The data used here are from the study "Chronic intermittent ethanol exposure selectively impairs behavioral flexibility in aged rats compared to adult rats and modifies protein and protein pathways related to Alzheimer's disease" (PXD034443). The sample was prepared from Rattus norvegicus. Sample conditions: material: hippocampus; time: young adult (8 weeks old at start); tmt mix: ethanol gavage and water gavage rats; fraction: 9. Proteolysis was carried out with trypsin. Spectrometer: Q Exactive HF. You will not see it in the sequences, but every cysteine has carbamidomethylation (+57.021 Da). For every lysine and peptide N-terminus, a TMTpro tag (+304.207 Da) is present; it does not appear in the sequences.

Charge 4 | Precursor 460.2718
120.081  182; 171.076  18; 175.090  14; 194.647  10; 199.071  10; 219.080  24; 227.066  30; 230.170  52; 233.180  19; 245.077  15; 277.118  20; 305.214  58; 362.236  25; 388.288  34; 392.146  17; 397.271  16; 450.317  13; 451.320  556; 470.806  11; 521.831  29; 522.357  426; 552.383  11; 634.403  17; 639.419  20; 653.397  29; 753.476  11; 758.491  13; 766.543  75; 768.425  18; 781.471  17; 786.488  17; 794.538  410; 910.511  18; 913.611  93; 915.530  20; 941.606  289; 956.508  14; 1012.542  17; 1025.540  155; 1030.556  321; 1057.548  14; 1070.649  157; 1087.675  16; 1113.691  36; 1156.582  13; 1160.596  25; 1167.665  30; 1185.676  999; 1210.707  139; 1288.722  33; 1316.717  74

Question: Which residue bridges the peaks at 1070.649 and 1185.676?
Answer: That is a gap of 115.027, so it matches aspartate (D) (residue mass 115.027).

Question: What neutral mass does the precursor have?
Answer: It comes to 1837.058 Da, via (m/z − 1.00728) × 4.

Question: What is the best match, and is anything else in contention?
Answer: GKFEDMAK
Match confidence: 99%
Other contenders: none

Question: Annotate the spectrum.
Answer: 120.081 [immonium F], 227.066 [int ED-H2O], 245.077 [int ED], 277.118 [int FE], 305.214 [whole tag], 362.236 [b1], 392.146 [int FED], 451.320 [y1], 522.357 [y2], 653.397 [y3], 766.543 [a2], 768.425 [y4], 794.538 [b2], 913.611 [a3], 941.606 [b3], 1070.649 [b4], 1167.665 [b5-H2O], 1185.676 [b5], 1288.722 [a6], 1316.717 [b6]

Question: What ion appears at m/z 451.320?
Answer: The identity of the m/z 451.320 peak is y1: the last residue (K), charge 1+.